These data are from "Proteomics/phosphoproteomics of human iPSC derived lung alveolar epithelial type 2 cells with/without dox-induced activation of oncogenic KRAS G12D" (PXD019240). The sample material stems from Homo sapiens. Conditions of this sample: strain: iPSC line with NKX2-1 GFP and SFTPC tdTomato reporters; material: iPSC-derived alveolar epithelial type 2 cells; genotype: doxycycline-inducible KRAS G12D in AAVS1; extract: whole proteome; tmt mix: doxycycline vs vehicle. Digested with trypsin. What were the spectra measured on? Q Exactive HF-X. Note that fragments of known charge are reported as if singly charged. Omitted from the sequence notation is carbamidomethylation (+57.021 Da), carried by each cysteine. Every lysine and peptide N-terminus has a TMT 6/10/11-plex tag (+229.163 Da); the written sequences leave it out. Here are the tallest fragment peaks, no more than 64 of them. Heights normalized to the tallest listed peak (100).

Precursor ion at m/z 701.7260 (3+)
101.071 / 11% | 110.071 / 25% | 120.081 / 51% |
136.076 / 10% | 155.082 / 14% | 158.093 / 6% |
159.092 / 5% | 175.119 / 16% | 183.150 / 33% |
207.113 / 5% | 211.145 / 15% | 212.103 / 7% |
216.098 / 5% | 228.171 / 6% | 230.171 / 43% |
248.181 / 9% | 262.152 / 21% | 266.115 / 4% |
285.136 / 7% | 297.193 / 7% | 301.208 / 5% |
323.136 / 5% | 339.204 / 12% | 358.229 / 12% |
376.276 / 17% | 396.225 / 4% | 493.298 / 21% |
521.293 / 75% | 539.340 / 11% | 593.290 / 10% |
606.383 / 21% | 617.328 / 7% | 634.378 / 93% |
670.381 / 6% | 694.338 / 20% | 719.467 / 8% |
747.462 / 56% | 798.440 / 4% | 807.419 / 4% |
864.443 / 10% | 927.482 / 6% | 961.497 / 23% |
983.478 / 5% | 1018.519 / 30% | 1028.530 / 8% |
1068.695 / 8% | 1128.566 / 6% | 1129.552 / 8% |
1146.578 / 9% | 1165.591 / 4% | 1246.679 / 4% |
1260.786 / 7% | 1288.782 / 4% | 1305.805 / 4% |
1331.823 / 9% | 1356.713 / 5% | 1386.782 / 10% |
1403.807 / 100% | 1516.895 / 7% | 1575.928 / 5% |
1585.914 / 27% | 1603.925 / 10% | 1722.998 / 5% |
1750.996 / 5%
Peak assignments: 175.119 [y1+], 262.152 [y2+], 593.290 [y5+], 694.338 [y6+], 807.419 [y7+], 864.443 [y8+], 961.497 [y9+], 1018.519 [y10+], 1146.578 [y11+], 1356.713 [y13+], 301.208 [b1+], 358.229 [b2+], 521.293 [b3+], 634.378 [b4+], 747.462 [b5+], 158.093 [y1-NH3+], 1128.566 [y11-H2O+], 1129.552 [y11-NH3+], 493.298 [a3+], 606.383 [a4+], 719.467 [a5+], 155.082 [int GP], 183.150 [int IP-CO], 211.145 [int IP], 212.103 [int GPG], 339.204 [int PLQ], 396.225 [int PLQG], 101.071 [imm. Q], 136.076 [imm. Y], 230.171 [cleaved tag]
Sequences that fit:
1) AGYIIPLQGPGLTTTESR (prob. 99%)
Chemical formula: C91[13C]4H156N23[15N]O29; Theoretical neutral mass: 2102.1575 Da; Precursor mass error: -0.6 ppm; Share of listed intensity explained: 60%; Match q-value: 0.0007